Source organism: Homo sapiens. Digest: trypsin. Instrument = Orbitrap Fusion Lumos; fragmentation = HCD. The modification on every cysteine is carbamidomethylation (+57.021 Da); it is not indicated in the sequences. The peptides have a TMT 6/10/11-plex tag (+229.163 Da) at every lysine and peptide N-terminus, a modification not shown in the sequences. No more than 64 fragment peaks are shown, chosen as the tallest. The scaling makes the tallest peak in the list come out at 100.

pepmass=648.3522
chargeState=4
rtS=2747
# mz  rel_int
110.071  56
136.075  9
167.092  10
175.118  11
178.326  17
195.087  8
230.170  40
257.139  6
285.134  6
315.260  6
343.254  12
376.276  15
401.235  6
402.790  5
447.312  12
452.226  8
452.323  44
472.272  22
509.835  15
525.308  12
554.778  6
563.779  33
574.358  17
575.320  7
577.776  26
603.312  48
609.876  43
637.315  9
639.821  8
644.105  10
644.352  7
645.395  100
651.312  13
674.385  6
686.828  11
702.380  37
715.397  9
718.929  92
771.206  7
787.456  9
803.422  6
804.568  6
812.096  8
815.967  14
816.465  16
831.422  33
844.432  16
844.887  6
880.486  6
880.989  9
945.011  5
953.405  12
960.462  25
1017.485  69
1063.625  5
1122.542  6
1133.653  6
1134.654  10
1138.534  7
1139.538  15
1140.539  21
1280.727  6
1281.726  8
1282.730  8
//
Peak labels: 376.28 = y1 +K | 447.31 = y2 +A | 804.57 = y3 +K | 402.79 = y3++ | 452.32 = y4++ +V | 509.84 = y5++ +D | 574.36 = y6++ +E | 609.88 = y7++ +A | 645.40 = y8++ +A | 718.93 = y9++ +F | 787.46 = y10++ +H | 525.31 = y10+++ | 815.97 = y11++ +G | 880.49 = y12++ +E | 945.01 = y13++ +E | 401.24 = b2 +GN | 472.27 = b3 +A | 603.31 = b4 +M | 702.38 = b5 +V | 831.42 = b6 +E | 960.46 = b7 +E | 1017.49 = b8 +G | 577.78 = b9++ +H | 651.31 = b10++ +F | 686.83 = b11++ +A | 575.32 = a4 | 674.39 = a5 | 803.42 = a6 | 167.09 = internal GH-CO | 195.09 = internal GH | 257.14 = internal HF-CO | 285.13 = internal HF | 110.07 = imm H | 230.17 = tag ion | 816.47 = y11++ isotope | 880.99 = y12++ isotope
First choice: GNAMVEEGHFAAEDVKAK
Certainty: 0.99
Next best: none close
Modifications: only the fixed ones
Calculated mass: 2589.3830 Da
Matched intensity: 75%
Bond coverage: 16 of 17
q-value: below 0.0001
From protein: Spectrin alpha chain, non-erythrocytic 1 (SPTAN1, Q13813)
Protein positions: 847-864
Protein's organism: Homo sapiens
Neutral mass: 2589.380 Da
Stretches of unproven order: G1-N2